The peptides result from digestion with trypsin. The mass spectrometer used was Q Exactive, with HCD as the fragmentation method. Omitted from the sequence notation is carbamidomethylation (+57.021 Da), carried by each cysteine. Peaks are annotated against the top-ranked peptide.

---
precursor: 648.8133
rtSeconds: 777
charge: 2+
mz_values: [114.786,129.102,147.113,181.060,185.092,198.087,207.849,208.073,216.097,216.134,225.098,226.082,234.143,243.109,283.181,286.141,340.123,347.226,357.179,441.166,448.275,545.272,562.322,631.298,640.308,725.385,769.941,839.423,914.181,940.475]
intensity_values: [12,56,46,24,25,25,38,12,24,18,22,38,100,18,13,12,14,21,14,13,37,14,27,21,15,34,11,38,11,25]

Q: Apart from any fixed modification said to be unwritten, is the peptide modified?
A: The answer is no.

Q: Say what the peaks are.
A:
y1	147.113
y2	234.143
y3	347.226
y4	448.275
y5	562.322
y6	725.385
y7	839.423
y8	940.475
b2	243.109
y1-18	129.102
y2-18	216.134
b2-18	225.098
b2-17	226.082
b3-17	340.123
b4-17	441.166
precursor-17^2	640.308
internal NT-18	198.087
internal NT	216.097

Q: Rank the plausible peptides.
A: QNNTNYNTLSK
Estimated confidence: 0.99

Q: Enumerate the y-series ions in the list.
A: y1, y2, y3, y4, y5, y6, y7 and y8.